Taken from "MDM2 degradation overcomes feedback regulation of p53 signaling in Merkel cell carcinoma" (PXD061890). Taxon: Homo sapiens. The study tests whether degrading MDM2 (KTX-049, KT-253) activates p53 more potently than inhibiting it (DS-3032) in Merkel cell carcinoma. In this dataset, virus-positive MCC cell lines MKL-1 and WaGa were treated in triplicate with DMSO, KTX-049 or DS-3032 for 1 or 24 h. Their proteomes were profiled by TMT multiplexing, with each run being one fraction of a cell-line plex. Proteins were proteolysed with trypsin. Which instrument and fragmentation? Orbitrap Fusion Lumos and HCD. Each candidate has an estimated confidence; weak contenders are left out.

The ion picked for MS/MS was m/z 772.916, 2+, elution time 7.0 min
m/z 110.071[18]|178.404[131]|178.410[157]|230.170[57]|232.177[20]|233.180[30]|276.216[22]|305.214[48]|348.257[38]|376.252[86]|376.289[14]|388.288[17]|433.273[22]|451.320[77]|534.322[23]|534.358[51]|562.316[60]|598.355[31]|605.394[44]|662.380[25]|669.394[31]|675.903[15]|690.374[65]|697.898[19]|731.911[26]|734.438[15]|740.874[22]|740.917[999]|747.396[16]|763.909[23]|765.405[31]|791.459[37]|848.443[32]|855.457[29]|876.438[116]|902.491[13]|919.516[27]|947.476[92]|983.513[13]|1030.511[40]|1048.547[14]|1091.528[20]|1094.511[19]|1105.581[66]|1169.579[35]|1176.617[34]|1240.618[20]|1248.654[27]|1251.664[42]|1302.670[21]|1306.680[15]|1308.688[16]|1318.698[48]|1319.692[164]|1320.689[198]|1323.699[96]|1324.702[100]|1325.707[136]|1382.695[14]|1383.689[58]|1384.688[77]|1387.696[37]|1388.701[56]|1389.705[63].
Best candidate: (tmtpro)-AGEQGEAM(ox)K(tmtpro)
Conf.: firm
Modified residues: a TMTpro tag on the N-terminus, oxidation on M8 and a TMTpro tag on K9 | Intensity explained: 54% | Backbone bonds with an ion: 8 of 8 | Protein match: Protein PRRC2B (PRRC2B, Q5JSZ5) | Residues: 1522-1530 | Measured neutral mass: 1543.817 Da | Order not fixed by the main ion series: none
What each peak is: 451.320: y1; 598.355: y2; 669.394: y3; 855.457: y5; 983.513: y6; 1169.579: y8; 376.252: b1; 433.273: b2; 562.316: b3; 690.374: b4; 747.396: b5; 876.438: b6; 947.476: b7; 1094.511: b8; 534.358: y2-CH4SO; 605.394: y3-CH4SO; 734.438: y4-CH4SO; 791.459: y5-CH4SO; 919.516: y6-CH4SO; 1105.581: y8-CH4SO; 1030.511: b8-CH4SO; 348.257: a1; 534.322: a3; 662.380: a4; 848.443: a6; 740.917: precursor-CH4SO(2+); 763.909: precursor-H2O(2+); 305.214: cleaved tag